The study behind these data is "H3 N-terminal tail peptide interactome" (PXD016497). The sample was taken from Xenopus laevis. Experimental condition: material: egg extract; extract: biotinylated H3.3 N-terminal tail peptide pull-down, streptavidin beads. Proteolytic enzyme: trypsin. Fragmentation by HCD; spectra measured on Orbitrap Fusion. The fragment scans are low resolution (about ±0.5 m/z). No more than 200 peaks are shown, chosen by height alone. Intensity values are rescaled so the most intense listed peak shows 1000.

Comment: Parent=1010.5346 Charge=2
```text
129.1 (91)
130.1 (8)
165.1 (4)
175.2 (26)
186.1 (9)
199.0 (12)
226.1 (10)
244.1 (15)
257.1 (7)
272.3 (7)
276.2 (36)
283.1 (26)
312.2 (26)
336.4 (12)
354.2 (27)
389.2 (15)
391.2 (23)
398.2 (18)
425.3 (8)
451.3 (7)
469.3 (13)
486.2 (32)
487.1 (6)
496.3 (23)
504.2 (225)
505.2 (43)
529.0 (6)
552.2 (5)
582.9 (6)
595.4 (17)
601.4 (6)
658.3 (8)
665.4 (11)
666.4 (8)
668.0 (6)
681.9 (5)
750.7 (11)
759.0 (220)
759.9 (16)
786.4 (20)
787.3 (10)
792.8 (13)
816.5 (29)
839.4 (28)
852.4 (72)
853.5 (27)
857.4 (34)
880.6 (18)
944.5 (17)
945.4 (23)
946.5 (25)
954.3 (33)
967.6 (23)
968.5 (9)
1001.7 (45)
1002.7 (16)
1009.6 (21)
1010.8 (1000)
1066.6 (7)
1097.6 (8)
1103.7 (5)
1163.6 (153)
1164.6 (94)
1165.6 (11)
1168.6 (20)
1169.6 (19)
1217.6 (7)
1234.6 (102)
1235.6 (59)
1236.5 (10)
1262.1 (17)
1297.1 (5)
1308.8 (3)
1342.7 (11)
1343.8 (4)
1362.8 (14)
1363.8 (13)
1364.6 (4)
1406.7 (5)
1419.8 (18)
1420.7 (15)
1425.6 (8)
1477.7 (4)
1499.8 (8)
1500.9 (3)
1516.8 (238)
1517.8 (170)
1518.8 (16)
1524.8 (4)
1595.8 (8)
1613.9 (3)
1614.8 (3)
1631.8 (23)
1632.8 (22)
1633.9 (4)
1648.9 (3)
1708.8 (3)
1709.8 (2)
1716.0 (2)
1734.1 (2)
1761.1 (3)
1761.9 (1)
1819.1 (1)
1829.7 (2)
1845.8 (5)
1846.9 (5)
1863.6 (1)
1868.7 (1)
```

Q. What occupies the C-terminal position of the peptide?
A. Arginine, symbol R.

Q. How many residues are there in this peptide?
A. Length: 18 residues.

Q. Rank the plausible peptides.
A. [+42.0106]-AFKDPGKAPVDQEVAIHR
Confidence: 99%

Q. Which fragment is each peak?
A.
y14: 1516.8
b4: 504.2
y14^2: 759.0
y14 M+1: 1517.8
y10: 1163.6
y11: 1234.6
y10 M+1: 1164.6
y7: 852.4
y11 M+1: 1235.6
parent-H2O^2: 1001.7
b4 M+1: 505.2
b8: 857.4
b4-H2O: 486.2
y15^2: 816.5
b8-H2O: 839.4
y7 M+1: 853.5
y2: 312.2
y1: 175.2
y4: 496.3
y15: 1631.8
y8: 967.6
y15 M+1: 1632.8
b7: 786.4
b11: 1168.6
y13: 1419.8
y16^2: 880.6
y5: 595.4
b3: 389.2
y13 M+1: 1420.7
y12: 1362.8
y12 M+1: 1363.8
b7 M+1: 787.3
y8 M+1: 968.5
b13: 1425.6
b6: 658.3
y3: 425.3
b15: 1595.8
y14-NH3: 1499.8
y9: 1066.6
y11-NH3: 1217.6
b5: 601.4
b4-H2O M+1: 487.1
y12^2: 681.9
b17: 1845.8
b17 M+1: 1846.9
b14: 1524.8
y14-NH3 M+1: 1500.9

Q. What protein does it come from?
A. Small ribosomal subunit protein uS10 (rps20, P23403), residues 2 to 19.

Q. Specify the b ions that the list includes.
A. b3, b4, b5, b6, b7, b8, b11, b13, b14, b15 and b17.